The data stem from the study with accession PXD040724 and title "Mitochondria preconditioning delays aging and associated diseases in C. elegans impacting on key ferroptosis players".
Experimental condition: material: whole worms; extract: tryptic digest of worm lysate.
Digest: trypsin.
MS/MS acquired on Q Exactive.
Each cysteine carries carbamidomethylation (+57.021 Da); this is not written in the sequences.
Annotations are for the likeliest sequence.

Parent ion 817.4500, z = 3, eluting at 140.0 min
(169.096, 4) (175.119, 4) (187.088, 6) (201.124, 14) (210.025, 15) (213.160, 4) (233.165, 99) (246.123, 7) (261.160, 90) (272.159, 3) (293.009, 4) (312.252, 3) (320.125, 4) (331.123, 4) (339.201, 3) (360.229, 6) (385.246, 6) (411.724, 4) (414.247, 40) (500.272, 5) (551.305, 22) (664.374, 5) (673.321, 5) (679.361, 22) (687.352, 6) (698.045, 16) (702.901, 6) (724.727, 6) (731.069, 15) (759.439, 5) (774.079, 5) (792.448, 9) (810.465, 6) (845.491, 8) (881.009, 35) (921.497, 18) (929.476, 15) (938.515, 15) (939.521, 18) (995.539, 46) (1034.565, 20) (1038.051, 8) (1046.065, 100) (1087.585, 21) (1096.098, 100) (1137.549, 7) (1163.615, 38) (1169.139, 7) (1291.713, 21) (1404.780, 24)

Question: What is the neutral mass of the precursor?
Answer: 2449.328 Da [(m/z − 1.00728) × 3].

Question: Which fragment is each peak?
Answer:
- 1046.065: y19++
- 233.165: a2
- 261.160: b2
- 995.539: y18++
- 414.247: y4
- 1163.615: y10
- 881.009: y16++
- 1404.780: y12
- 679.361: y6
- 551.305: y5
- 1291.713: y11
- 1034.565: y9
- 921.497: y8
- 938.515: y17++
- 201.124: internal VT
- 792.448: y7
- 845.491: y15++
- 1169.139: y21++
- 702.901: y12++
- 360.229: b3
- 500.272: internal KELE
- 673.321: b6-NH3
- 759.439: y13++
- 175.119: y1
- 169.096: internal PA
- 331.123: internal TND

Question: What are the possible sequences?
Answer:
- LFVTNDAATILKELEIQHPAAR: 99%

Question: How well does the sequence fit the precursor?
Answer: With a calculated m/z of 817.4516, the error comes to -1.9 ppm.

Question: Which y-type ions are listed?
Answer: y1, y4, y5, y6, y7, y8, y9, y10, y11, y12, y13, y15, y16, y17, y18, y19 and y21.

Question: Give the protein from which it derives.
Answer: T-complex protein 1 subunit theta (cct-8, Q9N358), residues 62 to 83.

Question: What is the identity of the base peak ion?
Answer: m/z 1046.065 is identified as y19++, representing the last 19 residues (TNDAATILKELEIQHPAAR), charge 2+.